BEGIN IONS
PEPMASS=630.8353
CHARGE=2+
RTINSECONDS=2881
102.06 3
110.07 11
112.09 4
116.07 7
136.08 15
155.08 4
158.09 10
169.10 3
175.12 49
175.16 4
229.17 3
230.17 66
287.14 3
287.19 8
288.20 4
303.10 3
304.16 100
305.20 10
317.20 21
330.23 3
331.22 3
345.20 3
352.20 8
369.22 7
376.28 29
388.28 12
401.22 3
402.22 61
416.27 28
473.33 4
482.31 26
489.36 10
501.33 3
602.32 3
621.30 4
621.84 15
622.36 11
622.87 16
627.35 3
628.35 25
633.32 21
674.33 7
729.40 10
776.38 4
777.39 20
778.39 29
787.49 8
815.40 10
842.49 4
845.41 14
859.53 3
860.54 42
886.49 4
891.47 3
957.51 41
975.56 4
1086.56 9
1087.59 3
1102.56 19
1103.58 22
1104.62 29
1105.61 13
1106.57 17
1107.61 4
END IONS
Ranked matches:
  [+229.1629]-SVPDTIDER - 0.99
Monoisotopic mass: 1259.6560 Da
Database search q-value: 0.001
Measured neutral mass: 1259.656 Da
Termini: one end was not made by the enzyme
Order not shown by the fragments: P3-D4
Ions assigned:
mz,ion
175.12,y1 +R
304.16,y2 +E
633.32,y5 +TID
845.41,y7 +PD
317.20,b1 +[+229.1629]-S
416.27,b2 +V
628.35,b4 +PD
729.40,b5 +T
842.49,b6 +I
957.51,b7 +D
1086.56,b8 +E
158.09,y1-NH3
287.14,y2-NH3
388.28,a2
621.84,p-H2O^2
102.06,imm(E)
112.09,imm(R-NH3)
230.17,cleaved tag

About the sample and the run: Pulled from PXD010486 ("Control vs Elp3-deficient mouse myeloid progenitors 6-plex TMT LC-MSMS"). The sample analysed here came from Mus musculus. Experimental condition: material: bone marrow myeloid progenitor cells (Lineage- Sca1- Kit+); genotypes mixed: control (Elp3 floxed) and Elp3-deficient (Elp3 floxed vav-iCre), 3 each. Peptides were generated by digestion with trypsin. Instrument for these spectra: Q Exactive.